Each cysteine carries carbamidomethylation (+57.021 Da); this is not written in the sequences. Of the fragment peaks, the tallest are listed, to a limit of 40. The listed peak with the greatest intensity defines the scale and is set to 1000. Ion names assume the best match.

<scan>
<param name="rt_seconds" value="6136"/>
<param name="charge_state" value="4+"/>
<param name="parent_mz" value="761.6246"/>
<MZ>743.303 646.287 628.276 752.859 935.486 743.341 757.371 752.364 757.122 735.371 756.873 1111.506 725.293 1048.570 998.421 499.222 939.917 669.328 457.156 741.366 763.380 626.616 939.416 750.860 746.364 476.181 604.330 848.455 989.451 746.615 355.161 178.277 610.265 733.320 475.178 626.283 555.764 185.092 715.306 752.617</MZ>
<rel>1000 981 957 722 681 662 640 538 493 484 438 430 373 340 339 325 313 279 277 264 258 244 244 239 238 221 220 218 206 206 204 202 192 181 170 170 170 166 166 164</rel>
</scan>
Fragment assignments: 604.33 = y5, 735.37 = y6, 848.46 = y7, 935.49 = y8, 1048.57 = y9, 763.38 = y13^2+, 457.16 = b4-17, 998.42 = b8-17, 499.22 = b8-18^2+, 1111.51 = b9-17, 555.76 = b9-18^2+, 669.33 = b11-18^2+, 750.86 = b12-18^2+, 939.92 = b15-18^2+, 989.45 = b16-18^2+, 757.12 = prec-18^4+, 757.37 = prec-17^4+, 476.18 = internal-MDQT
First choice: QTEDLYHQLLNYPQEVISIMDQTIK + an aluminium ion in place of three protons (+23.958 Da) (site open)
P(correct): 0.40

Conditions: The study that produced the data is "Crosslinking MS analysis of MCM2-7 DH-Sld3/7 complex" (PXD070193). Origin (species): Saccharomyces cerevisiae. Recorded for this sample: run type: fraction series; material: purified MCM2-7 double hexamer-Sld3/Sld7 protein complex; treatment: BS3 crosslinking; dose: 5 mM BS3; extract: tryptic peptides, size exclusion enriched crosslinked peptides; fraction: SEC fraction 7. Protease used: trypsin. Measured on Orbitrap Fusion Lumos.